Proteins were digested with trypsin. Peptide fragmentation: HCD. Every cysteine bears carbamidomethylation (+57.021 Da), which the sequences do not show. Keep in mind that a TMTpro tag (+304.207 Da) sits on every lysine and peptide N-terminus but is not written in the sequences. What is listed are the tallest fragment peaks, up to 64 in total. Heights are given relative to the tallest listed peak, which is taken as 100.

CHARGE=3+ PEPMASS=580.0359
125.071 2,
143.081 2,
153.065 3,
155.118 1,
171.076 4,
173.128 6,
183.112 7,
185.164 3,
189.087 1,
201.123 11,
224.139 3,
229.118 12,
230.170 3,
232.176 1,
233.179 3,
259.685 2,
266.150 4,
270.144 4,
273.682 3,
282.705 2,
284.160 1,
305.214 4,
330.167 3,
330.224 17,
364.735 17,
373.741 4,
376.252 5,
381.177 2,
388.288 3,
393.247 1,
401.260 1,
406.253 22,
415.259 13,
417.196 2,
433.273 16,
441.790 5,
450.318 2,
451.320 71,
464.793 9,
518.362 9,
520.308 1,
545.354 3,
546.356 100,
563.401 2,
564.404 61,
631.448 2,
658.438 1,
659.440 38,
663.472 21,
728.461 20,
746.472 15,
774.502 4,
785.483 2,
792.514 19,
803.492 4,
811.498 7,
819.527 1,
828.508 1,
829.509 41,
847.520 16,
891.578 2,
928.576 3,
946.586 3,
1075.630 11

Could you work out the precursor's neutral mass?
Using (m/z − 1.00728) × 3, the mass is 1737.086 Da.

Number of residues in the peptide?
11 residues long.

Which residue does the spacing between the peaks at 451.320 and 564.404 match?
Gap of 113.084 observed, consistent with residue mass 113.084 for leucine or isoleucine (L/I).

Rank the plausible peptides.
1. AGIISTVEVLK (0.99)

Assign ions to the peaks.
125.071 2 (unknown),
143.081 2 (unknown),
153.065 3 (unknown),
155.118 1 (unknown),
171.076 4 (int ST-H2O),
173.128 6 (int IS-CO),
183.112 7 (int IS-H2O),
185.164 3 (unknown),
189.087 1 (int ST),
201.123 11 (int IS),
224.139 3 (unknown),
229.118 12 (int VE),
230.170 3 (unknown),
232.176 1 (unknown),
233.179 3 (unknown),
259.685 2 (unknown),
266.150 4 (unknown),
270.144 4 (unknown),
273.682 3 (unknown),
282.705 2 (y2 2+),
284.160 1 (unknown),
305.214 4 (cleaved tag),
330.167 3 (int TVE),
330.224 17 (unknown),
364.735 17 (unknown),
373.741 4 (unknown),
376.252 5 (b1),
381.177 2 (unknown),
388.288 3 (unknown),
393.247 1 (unknown),
401.260 1 (unknown),
406.253 22 (unknown),
415.259 13 (b2-H2O),
417.196 2 (int STVE),
433.273 16 (b2),
441.790 5 (unknown),
450.318 2 (unknown),
451.320 71 (y1),
464.793 9 (unknown),
518.362 9 (a3),
520.308 1 (unknown),
545.354 3 (unknown),
546.356 100 (b3),
563.401 2 (unknown),
564.404 61 (y2),
631.448 2 (a4),
658.438 1 (unknown),
659.440 38 (b4),
663.472 21 (y3),
728.461 20 (b5-H2O),
746.472 15 (b5),
774.502 4 (y4-H2O),
785.483 2 (unknown),
792.514 19 (y4),
803.492 4 (unknown),
811.498 7 (unknown),
819.527 1 (a6),
828.508 1 (unknown),
829.509 41 (b6-H2O),
847.520 16 (b6),
891.578 2 (y5),
928.576 3 (b7-H2O),
946.586 3 (b7),
1075.630 11 (b8)

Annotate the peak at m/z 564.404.
m/z 564.404 is identified as y2, representing the last 2 residues (LK), charge 1+.

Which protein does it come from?
Puromycin-sensitive aminopeptidase (NPEPPS, P55786), residues 628 to 638.